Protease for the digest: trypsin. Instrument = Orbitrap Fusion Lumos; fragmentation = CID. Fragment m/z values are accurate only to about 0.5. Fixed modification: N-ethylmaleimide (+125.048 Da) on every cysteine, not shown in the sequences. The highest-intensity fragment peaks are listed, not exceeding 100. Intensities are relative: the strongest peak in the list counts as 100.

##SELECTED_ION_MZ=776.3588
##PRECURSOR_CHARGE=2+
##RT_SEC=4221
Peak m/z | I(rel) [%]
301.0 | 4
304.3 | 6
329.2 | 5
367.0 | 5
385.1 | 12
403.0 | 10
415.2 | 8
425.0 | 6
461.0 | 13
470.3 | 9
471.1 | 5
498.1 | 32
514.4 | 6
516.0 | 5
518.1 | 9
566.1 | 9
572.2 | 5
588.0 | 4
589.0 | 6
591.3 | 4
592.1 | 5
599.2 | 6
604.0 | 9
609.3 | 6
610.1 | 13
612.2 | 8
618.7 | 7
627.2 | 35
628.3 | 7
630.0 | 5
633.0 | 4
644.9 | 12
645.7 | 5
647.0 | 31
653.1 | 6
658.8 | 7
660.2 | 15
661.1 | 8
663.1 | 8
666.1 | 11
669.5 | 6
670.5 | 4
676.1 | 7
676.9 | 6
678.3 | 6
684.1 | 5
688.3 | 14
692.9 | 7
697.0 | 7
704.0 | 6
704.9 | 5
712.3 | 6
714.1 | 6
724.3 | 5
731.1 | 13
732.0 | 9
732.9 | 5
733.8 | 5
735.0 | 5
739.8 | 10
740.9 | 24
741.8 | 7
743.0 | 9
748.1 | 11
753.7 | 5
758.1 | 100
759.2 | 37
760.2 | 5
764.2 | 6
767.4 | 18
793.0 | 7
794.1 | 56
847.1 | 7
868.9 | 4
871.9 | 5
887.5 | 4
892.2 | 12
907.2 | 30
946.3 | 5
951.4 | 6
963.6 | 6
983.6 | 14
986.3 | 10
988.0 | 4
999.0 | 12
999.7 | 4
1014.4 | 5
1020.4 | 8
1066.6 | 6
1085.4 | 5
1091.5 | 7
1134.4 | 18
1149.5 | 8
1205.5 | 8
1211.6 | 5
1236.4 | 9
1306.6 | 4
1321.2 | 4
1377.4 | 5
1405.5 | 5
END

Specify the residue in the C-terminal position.
R (arginine).

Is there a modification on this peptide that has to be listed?
The answer is no.

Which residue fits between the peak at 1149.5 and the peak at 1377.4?
A difference of 227.9 is observed; it matches cysteine (C) with N-ethylmaleimide, residue mass 228.1.

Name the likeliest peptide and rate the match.
ASSTANLIFEDCR
Est. probability: 99%
Other possibilities: none close

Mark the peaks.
{"y2+": 403.0, "y3+": 518.1, "b7-H2O+": 627.2, "b7-H2O+ isotope": 628.3, "y4-NH3+": 630.0, "b7+ or y10-H2O++": 644.9, "y4+": 647.0, "y11-H2O++": 688.3, "y12++": 740.9, "b8+": 758.1, "b8+ isotope": 759.2, "parent-H2O++": 767.4, "y5+": 794.1, "y6+": 907.2, "y7+": 1020.4, "y8+": 1134.4, "b11+": 1149.5, "y9+": 1205.5, "b12+": 1377.4}

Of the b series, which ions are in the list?
b8, b11 and b12.

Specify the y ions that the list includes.
y2, y3, y4, y5, y6, y7, y8, y9 and y12.